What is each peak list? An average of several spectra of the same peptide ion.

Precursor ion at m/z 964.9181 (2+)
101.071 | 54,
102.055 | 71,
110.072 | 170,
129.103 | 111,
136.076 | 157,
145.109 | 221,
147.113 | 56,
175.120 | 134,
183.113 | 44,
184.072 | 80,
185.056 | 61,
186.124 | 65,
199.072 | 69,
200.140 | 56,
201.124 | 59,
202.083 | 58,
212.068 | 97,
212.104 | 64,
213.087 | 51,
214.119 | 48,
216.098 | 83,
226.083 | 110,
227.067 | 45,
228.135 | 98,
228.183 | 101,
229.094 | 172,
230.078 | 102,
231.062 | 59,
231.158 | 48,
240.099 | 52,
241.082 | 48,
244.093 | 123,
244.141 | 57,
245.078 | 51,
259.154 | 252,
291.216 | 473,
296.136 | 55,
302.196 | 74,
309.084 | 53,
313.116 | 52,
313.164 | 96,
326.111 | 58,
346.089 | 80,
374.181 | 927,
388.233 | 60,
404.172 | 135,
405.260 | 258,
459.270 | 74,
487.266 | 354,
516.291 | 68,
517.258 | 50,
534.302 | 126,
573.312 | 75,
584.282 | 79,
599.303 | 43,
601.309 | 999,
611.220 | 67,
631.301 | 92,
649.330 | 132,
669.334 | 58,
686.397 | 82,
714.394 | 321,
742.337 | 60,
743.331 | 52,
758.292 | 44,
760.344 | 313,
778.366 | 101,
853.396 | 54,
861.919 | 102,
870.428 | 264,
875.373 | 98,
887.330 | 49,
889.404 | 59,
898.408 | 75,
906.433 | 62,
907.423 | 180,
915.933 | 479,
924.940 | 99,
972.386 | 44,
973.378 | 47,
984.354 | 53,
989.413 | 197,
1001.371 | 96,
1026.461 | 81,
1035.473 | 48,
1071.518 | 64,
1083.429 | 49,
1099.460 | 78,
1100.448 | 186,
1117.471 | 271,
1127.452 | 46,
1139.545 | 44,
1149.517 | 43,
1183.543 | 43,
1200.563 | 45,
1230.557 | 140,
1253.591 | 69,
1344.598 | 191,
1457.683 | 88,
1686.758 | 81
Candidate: [iTRAQ4plex]-NDLNIQNDENIC[Carbamidomethyl]S[Phospho]R
Confidence in the match: almost certain, 99%
Mods: an iTRAQ 4-plex tag on the N-terminus, carbamidomethylation on C12 and phosphorylation on S13
Backbone bonds with an ion: 8 of 13
Residues whose order the peaks leave open: Q6-D8, N10-S13
Annotated peaks: [(101.071, "imm. Q"), (102.055, "imm. E"), (145.109, "cleaved tag"), (175.120, "y1"), (200.140, "internal-LN-CO"), (202.083, "internal-ND-CO"), (216.098, "internal-EN-CO"), (226.083, "internal-EN-H2O"), (227.067, "internal-DE-H2O"), (228.135, "internal-LN"), (230.078, "internal-ND"), (231.158, "a1"), (244.093, "internal-EN"), (244.141, "y2-H3PO4"), (245.078, "internal-DE"), (259.154, "b1"), (374.181, "b2"), (404.172, "y3-H3PO4"), (459.270, "a3"), (487.266, "b3"), (517.258, "y4-H3PO4"), (573.312, "a4"), (584.282, "b4-NH3"), (601.309, "b4"), (631.301, "y5-H3PO4"), (686.397, "a5"), (714.394, "b5"), (760.344, "y6-H3PO4"), (875.373, "y7-H3PO4"), (915.933, "parent-H3PO4^2"), (989.413, "y8-H3PO4"), (1071.518, "b8"), (1117.471, "y9-H3PO4"), (1183.543, "b9-NH3"), (1200.563, "b9"), (1230.557, "y10-H3PO4"), (1344.598, "y11-H3PO4"), (1457.683, "y12-H3PO4")]

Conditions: Sample organism: Plasmodium falciparum. Dissociation method: HCD.